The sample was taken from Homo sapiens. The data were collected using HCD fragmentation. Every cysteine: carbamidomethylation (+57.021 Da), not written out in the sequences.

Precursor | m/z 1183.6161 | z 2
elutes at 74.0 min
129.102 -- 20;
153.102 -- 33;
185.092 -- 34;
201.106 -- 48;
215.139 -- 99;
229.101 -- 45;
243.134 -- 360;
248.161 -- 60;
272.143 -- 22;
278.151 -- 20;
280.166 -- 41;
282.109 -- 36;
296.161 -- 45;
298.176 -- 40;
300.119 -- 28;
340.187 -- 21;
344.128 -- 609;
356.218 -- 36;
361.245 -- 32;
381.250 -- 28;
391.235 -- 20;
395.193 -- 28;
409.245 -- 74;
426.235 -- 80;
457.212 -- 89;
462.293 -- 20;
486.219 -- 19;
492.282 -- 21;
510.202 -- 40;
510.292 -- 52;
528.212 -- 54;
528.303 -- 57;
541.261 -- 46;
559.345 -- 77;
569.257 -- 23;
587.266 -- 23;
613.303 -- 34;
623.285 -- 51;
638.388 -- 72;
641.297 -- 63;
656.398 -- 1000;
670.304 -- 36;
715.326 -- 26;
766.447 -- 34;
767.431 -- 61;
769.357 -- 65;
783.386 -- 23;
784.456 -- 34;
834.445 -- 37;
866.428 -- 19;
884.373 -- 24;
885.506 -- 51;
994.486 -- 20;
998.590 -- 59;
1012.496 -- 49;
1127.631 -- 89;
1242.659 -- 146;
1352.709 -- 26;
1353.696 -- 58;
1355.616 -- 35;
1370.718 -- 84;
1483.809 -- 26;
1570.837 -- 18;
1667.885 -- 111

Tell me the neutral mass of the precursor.
2365.218 Da [(m/z − 1.00728) × 2].

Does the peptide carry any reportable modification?
Yes, namely deamidation on N11.

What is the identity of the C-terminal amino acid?
K, lysine.

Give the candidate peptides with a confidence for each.
IEIPMDPSIQN[Deamidated]ELTQPPTITK (firm)

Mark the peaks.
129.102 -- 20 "y1-H2O";
153.102 -- 33 "?";
185.092 -- 34 "int PS";
201.106 -- 48 "int PM-CO";
215.139 -- 99 "a2";
229.101 -- 45 "int PM";
243.134 -- 360 "b2";
248.161 -- 60 "y2";
272.143 -- 22 "?";
278.151 -- 20 "int PPT-H2O";
280.166 -- 41 "int PSI-H2O";
282.109 -- 36 "int DPS-H2O";
296.161 -- 45 "int PPT";
298.176 -- 40 "int PSI";
300.119 -- 28 "int DPS";
340.187 -- 21 "int EIP";
344.128 -- 609 "int PMD";
356.218 -- 36 "b3";
361.245 -- 32 "y3";
381.250 -- 28 "?";
391.235 -- 20 "?";
395.193 -- 28 "?";
409.245 -- 74 "int PPTI";
426.235 -- 80 "int PSIQ";
457.212 -- 89 "int IPMD";
462.293 -- 20 "y4";
486.219 -- 19 "int IQN[Deamidated]E";
492.282 -- 21 "?";
510.202 -- 40 "?";
510.292 -- 52 "int PPTIT";
528.212 -- 54 "int PMDPS";
528.303 -- 57 "?";
541.261 -- 46 "int PSIQN[Deamidated]";
559.345 -- 77 "y5";
569.257 -- 23 "?";
587.266 -- 23 "?";
613.303 -- 34 "?";
623.285 -- 51 "?";
638.388 -- 72 "y6-H2O";
641.297 -- 63 "int PMDPSI";
656.398 -- 1000 "y6";
670.304 -- 36 "int PSIQN[Deamidated]E";
715.326 -- 26 "?";
766.447 -- 34 "y7-H2O";
767.431 -- 61 "y7-NH3";
769.357 -- 65 "?";
783.386 -- 23 "?";
784.456 -- 34 "y7";
834.445 -- 37 "y15++";
866.428 -- 19 "?";
884.373 -- 24 "?";
885.506 -- 51 "y8";
994.486 -- 20 "?";
998.590 -- 59 "y9";
1012.496 -- 49 "?";
1127.631 -- 89 "y10";
1242.659 -- 146 "y11";
1352.709 -- 26 "y12-H2O";
1353.696 -- 58 "y12-NH3";
1355.616 -- 35 "?";
1370.718 -- 84 "y12";
1483.809 -- 26 "y13";
1570.837 -- 18 "y14";
1667.885 -- 111 "y15"